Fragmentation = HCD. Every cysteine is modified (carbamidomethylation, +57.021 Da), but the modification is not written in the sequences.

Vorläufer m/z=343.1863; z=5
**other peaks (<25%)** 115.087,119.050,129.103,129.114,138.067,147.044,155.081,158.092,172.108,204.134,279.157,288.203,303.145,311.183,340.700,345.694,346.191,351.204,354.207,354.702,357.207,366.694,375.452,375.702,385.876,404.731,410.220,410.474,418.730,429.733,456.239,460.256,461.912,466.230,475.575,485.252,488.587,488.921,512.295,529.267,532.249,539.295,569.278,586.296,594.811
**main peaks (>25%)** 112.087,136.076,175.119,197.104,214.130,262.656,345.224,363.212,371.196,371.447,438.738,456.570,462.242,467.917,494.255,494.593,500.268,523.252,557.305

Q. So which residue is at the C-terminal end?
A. Arginine, i.e. R.

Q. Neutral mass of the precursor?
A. 1710.895 Da; that is (m/z − 1.00728) times 5.

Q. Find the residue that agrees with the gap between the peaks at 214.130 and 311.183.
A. A residue mass of 97.053, that of proline (P), matches the observed gap of 97.053.

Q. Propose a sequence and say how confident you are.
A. GRPGRPSQYRPDGLR, 90%

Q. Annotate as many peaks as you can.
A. y1 175.119 | y2 288.203 | y3 345.224 | y4 460.256 | y5 557.305 | y5²⁺ 279.157 | y6²⁺ 357.207 | y7²⁺ 438.738 | y10²⁺ 594.811 | y12³⁺ 467.917 | b2 214.130 | b3 311.183 | b5²⁺ 262.656 | b7²⁺ 354.702 | b8²⁺ 418.730 | b10³⁺ 385.876 | b12³⁺ 456.570 | b13³⁺ 475.575 | y1-NH3 158.092 | y5-H2O 539.295 | y7-H2O²⁺ 429.733 | y8-NH3²⁺ 494.255 | y10-NH3²⁺ 586.296 | b2-NH3 197.104 | b7-H2O²⁺ 345.694 | internal PG 155.081 | internal YRPD 532.249 | imm. R-NH3 112.087 | imm. R 129.114 | imm. Y 136.076

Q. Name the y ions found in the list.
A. y1, y2, y3, y4, y5, y6, y7, y10 and y12.

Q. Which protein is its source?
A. Ligand-dependent corepressor (LCOR, Q96JN0), residues 111 to 125.

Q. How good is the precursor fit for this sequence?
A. Against the calculated m/z of 343.1878, the error is -4.4 ppm.

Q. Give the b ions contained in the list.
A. b2, b3, b5, b7, b8, b10, b12 and b13.